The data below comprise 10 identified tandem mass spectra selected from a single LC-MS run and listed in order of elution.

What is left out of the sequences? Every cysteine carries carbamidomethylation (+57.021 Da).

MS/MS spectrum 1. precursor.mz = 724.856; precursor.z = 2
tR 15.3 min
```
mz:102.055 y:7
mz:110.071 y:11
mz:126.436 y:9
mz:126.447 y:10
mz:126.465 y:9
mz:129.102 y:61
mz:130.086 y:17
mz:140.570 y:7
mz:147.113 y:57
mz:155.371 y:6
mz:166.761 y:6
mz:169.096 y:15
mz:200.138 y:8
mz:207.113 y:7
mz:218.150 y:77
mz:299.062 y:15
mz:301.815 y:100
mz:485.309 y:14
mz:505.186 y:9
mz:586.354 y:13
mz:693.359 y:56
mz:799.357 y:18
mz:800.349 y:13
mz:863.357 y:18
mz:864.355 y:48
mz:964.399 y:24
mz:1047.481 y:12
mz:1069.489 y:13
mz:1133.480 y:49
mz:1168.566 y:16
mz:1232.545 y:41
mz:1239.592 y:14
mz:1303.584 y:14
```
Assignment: RESM[+15.9949]DIDTPAVAK
Chance of being right: 90%
Formula: C59H101N17O23S
Peak assignments: {"y1": 147.113, "y2": 218.150, "y5": 485.309, "y6": 586.354, "b7": 863.357, "b8": 964.399, "y1-H2O": 129.102, "y1-NH3": 130.086, "y2-H2O": 200.138, "b7-CH4SO": 799.357, "E immonium": 102.055}

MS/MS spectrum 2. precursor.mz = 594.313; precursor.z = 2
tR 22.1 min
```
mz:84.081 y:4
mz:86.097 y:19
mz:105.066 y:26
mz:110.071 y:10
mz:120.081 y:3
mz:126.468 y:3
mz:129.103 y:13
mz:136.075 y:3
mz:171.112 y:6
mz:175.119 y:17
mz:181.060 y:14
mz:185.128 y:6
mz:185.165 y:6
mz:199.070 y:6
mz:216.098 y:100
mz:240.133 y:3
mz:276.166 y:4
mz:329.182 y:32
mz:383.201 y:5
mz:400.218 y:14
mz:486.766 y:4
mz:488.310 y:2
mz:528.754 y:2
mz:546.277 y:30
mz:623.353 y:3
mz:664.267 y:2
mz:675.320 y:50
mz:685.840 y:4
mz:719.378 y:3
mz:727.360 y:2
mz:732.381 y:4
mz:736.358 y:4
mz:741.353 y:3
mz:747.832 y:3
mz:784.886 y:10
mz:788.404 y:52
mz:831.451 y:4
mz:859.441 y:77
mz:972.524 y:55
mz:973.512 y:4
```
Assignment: SQLAIEYAHR
Chance of being right: 99%
Formula: C52H82N16O16
Peak assignments: {"y1": 175.119, "y4": 546.277, "y5": 675.320, "y6": 788.404, "y7": 859.441, "y8": 972.524, "y8^2+": 486.766, "b2": 216.098, "b3": 329.182, "b4": 400.218, "b2-NH3": 199.070, "LA internal": 185.128, "L/I immonium": 86.097, "H immonium": 110.071, "Y immonium": 136.075}

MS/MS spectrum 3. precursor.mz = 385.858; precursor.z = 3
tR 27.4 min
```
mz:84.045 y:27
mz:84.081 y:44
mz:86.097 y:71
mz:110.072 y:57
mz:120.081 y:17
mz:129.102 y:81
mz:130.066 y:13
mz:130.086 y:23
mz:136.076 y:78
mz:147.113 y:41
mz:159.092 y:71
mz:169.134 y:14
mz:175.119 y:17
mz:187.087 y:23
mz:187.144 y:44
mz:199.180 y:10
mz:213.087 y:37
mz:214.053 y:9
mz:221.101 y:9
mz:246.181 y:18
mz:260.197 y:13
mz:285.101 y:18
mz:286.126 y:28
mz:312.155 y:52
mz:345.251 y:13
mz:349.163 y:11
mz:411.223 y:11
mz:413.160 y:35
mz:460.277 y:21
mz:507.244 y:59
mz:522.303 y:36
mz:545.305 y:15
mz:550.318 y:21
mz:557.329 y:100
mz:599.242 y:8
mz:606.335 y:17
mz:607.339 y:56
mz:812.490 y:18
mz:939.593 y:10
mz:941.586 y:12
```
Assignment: HM[+15.9949]AGWPDVVK
Chance of being right: 99%
Formula: C52H78N14O14S
Peak assignments: {"y1": 147.113, "y2": 246.181, "y3": 345.251, "y4": 460.277, "y5": 557.329, "b2": 285.101, "b4": 413.160, "b5": 599.242, "y1-H2O": 129.102, "y1-NH3": 130.086, "b2-CH4SO": 221.101, "b4-CH4SO": 349.163, "PDV internal": 312.155, "PDVV internal": 411.223, "K-NH3 immonium": 84.081, "H immonium": 110.072, "W immonium": 159.092}

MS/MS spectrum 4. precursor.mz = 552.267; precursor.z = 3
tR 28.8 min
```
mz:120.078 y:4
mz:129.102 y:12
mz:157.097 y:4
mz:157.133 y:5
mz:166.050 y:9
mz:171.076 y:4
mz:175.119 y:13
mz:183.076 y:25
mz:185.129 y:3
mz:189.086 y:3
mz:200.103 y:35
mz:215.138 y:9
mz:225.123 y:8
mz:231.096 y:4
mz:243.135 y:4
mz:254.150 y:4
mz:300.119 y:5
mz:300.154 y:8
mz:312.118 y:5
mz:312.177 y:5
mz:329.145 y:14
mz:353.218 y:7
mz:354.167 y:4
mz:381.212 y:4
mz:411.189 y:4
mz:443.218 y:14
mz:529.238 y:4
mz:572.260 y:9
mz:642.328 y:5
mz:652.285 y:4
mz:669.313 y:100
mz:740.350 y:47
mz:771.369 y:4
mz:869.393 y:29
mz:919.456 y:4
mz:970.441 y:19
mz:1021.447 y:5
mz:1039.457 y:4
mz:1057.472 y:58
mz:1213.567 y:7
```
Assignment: AQELGVSTEAPEMHR
Chance of being right: 99%
Formula: C68H111N21O25S
Peak assignments: {"y1": 175.119, "y2": 312.177, "y3": 443.218, "y4": 572.260, "y5": 669.313, "y6": 740.350, "y7": 869.393, "y8": 970.441, "y9": 1057.472, "y9^2+": 529.238, "y11": 1213.567, "b2": 200.103, "b3": 329.145, "y5-NH3": 652.285, "y9-H2O": 1039.457, "b2-NH3": 183.076, "b3-NH3": 312.118, "GV-CO internal": 129.102, "GV internal": 157.097, "ST-H2O internal": 171.076, "ST internal": 189.086, "EL-CO internal": 215.138, "EL-H2O internal": 225.123, "TE internal": 231.096, "EL internal": 243.135, "ELG internal": 300.154}

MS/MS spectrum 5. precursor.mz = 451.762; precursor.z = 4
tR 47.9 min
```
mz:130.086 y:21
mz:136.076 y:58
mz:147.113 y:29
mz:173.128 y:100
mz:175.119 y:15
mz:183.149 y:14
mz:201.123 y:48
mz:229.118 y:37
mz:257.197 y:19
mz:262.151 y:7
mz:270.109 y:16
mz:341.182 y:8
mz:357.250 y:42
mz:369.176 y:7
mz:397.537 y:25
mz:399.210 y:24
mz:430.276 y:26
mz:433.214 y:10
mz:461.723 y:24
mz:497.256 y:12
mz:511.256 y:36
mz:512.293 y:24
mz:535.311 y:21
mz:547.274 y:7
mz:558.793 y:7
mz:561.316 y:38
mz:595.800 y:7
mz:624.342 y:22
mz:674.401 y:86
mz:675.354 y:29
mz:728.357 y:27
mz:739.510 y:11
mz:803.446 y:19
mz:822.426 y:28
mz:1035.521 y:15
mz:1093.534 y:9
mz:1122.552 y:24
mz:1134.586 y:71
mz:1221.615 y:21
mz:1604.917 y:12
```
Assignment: SLVREEVDHGVLIPLK
Chance of being right: 90%
Formula: C81H138N22O24
Peak assignments: {"y1": 147.113, "y3": 357.250, "y7": 739.510, "y14^3+": 535.311, "b2": 201.123, "b10": 1122.552, "b11": 1221.615, "y1-NH3": 130.086, "y8-NH3^2+": 430.276, "a2": 173.128}

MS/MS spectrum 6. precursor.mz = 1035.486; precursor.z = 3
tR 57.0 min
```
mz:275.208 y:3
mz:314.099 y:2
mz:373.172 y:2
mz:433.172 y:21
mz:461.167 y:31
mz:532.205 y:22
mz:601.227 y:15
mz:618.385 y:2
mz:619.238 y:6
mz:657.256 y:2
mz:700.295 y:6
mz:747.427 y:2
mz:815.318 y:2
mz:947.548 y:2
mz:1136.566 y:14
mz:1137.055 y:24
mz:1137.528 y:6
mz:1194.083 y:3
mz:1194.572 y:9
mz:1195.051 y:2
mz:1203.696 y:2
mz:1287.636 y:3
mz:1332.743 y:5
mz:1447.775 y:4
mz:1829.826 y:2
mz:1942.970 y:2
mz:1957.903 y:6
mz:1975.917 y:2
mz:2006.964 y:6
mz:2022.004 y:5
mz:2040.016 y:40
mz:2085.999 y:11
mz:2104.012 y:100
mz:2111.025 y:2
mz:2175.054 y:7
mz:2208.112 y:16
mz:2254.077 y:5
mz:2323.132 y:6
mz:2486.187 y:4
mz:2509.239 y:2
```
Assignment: [-17.0265]-QSDFASVDPAPPM[+15.9949]AEDDEKQTVETLEKK
Chance of being right: 90%
Formula: C132H206N32O52S
Peak assignments: {"y2": 275.208, "y5": 618.385, "y6": 747.427, "y8": 947.548, "y10": 1203.696, "y11": 1332.743, "y12": 1447.775, "y17": 2006.964, "y18": 2104.012, "y19": 2175.054, "y20^2+": 1136.566, "y21^2+": 1194.083, "y22": 2486.187, "b3": 314.099, "b4": 461.167, "b5": 532.205, "b6": 619.238, "y17-CH4SO": 1942.970, "y18-CH4SO": 2040.016, "y18-H2O": 2085.999, "y20-CH4SO": 2208.112, "y20-H2O": 2254.077, "y21-CH4SO": 2323.132, "y23-CH4SO": 2509.239, "b6-H2O": 601.227, "b7-H2O": 700.295, "b8-H2O": 815.318, "a4": 433.172, "DEK internal": 373.172, "PPM[+15.9949]AED internal": 657.256}

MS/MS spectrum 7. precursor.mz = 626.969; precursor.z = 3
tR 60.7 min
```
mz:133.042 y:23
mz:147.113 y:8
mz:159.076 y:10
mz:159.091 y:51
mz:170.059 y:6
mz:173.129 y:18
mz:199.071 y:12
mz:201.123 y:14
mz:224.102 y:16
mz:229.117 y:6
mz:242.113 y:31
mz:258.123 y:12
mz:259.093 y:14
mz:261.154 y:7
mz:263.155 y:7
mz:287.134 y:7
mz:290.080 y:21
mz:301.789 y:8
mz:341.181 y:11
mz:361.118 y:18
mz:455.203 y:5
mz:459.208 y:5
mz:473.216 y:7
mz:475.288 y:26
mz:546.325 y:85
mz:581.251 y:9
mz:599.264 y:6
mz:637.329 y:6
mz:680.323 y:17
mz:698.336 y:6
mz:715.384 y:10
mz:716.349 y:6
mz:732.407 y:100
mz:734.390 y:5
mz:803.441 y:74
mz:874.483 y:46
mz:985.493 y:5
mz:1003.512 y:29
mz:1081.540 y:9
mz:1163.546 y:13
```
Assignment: GTTVEEVCEAAWANTIK
Chance of being right: 99%
Formula: C80H127N21O29S
Peak assignments: {"y1": 147.113, "y4": 475.288, "y5": 546.325, "y6": 732.407, "y7": 803.441, "y8": 874.483, "y9": 1003.512, "y10": 1163.546, "b2": 159.076, "b7": 716.349, "y6-NH3": 715.384, "b3-H2O": 242.113, "b4-H2O": 341.181, "b6-H2O": 599.264, "b7-H2O": 698.336, "TV-CO internal": 173.129, "TV internal": 201.123, "VE internal": 229.117, "AW internal": 258.123, "EE internal": 259.093, "ANT internal": 287.134, "CE internal": 290.080, "CEA internal": 361.118, "TVEE internal": 459.208, "WANT internal": 473.216, "C(cam) immonium": 133.042, "W immonium": 159.091}

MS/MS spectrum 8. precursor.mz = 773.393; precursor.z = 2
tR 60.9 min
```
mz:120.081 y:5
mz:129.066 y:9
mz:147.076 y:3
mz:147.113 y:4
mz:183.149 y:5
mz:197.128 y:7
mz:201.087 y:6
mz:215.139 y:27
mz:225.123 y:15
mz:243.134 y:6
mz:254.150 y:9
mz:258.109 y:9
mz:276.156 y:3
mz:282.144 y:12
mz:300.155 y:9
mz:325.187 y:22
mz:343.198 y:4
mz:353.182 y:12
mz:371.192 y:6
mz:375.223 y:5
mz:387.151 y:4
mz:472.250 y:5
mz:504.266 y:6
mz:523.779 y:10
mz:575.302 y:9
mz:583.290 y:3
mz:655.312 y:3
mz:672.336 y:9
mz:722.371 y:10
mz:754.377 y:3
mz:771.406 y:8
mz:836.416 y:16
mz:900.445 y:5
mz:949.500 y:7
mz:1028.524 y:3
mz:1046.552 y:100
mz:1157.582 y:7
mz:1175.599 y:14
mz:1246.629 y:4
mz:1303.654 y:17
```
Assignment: ELGAEPLNFAEVEK
Chance of being right: 99%
Formula: C69H108N16O24
Peak assignments: {"y1": 147.113, "y2": 276.156, "y3": 375.223, "y4": 504.266, "y5": 575.302, "y6": 722.371, "y7": 836.416, "y8": 949.500, "y9": 1046.552, "y9^2+": 523.779, "y10": 1175.599, "y11": 1246.629, "y12": 1303.654, "b2": 243.134, "b3": 300.155, "b4": 371.192, "y10-H2O": 1157.582, "b2-H2O": 225.123, "b3-H2O": 282.144, "b4-H2O": 353.182, "a2": 215.139, "a4": 343.198, "GA internal": 129.066, "AE internal": 201.087, "GAE internal": 258.109, "PLN internal": 325.187, "PLNFAE internal": 672.336, "F immonium": 120.081}

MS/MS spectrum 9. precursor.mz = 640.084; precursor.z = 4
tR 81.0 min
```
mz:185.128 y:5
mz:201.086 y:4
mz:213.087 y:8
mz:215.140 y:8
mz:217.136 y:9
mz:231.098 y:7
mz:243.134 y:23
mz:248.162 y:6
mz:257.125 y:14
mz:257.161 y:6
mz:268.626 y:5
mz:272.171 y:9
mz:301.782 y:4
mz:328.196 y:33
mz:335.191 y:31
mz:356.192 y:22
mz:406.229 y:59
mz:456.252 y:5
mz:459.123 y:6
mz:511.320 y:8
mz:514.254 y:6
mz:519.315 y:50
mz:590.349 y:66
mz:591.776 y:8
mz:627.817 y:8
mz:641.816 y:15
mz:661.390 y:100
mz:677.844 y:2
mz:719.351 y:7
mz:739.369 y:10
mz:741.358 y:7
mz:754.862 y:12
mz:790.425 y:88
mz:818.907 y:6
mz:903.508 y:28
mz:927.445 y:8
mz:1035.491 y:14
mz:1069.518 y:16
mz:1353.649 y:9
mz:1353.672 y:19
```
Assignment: AGAGVVDQALRDEAATELEAAIASTK
Chance of being right: 90%
Formula: C107H181N31O41
Peak assignments: {"y2": 248.162, "y3": 335.191, "y4": 406.229, "y5": 519.315, "y6": 590.349, "y7": 661.390, "y8": 790.425, "y9": 903.508, "b4": 257.125, "b5": 356.192, "b13^2+": 641.816, "b14": 1353.672, "b16-NH3^2+": 754.862, "b17-H2O^2+": 818.907, "a5": 328.196, "AL internal": 185.128, "EA internal": 201.086, "TE-H2O internal": 213.087, "EL-CO internal": 215.140, "TE internal": 231.098, "EL internal": 243.134, "ALRD internal": 456.252}

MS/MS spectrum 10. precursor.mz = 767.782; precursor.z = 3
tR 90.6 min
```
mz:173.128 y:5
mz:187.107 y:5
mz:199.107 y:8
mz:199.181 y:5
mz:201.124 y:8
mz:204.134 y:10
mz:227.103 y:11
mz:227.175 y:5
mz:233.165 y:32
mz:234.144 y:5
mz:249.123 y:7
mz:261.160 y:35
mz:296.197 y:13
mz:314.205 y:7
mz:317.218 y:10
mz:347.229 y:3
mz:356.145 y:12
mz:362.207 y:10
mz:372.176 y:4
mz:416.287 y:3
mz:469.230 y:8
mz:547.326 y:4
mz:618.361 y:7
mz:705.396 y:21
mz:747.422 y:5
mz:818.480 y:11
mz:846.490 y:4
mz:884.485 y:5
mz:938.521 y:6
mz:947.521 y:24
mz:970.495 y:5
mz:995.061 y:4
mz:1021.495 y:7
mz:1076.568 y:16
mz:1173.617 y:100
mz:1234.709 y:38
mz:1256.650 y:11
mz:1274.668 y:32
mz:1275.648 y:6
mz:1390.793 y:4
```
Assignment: ISILLEELGVPYKVTAIDISK
Chance of being right: 90%
Formula: C107H181N23O32
Peak assignments: {"y2": 234.144, "y3": 347.229, "y7": 747.422, "y8": 846.490, "y11": 1234.709, "y13": 1390.793, "b2": 201.124, "b3": 314.205, "b3-H2O": 296.197, "a2": 173.128}
Another precursor seems to contribute: IFTPEEISAMVLGK, charge 2, m/z 767.91; its peaks: y2 204.134, b2 261.160, y3 317.218, b3 362.207, y4 416.287, y5 547.326, y6 618.361, y7 705.396, y8 818.480, y9 947.521, y10 1076.568, y11 1173.617, y12 1274.668

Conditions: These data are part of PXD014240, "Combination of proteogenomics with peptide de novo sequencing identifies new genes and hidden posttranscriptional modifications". The sample was obtained from Sordaria macrospora. Sample details: strain: R19027 (wild type); genotype: wild type; genome: PRJNA391581; material: mycelium; time: 7 days; medium: BMM liquid medium; method: trypsin digestion, pH 8. The proteins were cleaved with trypsin.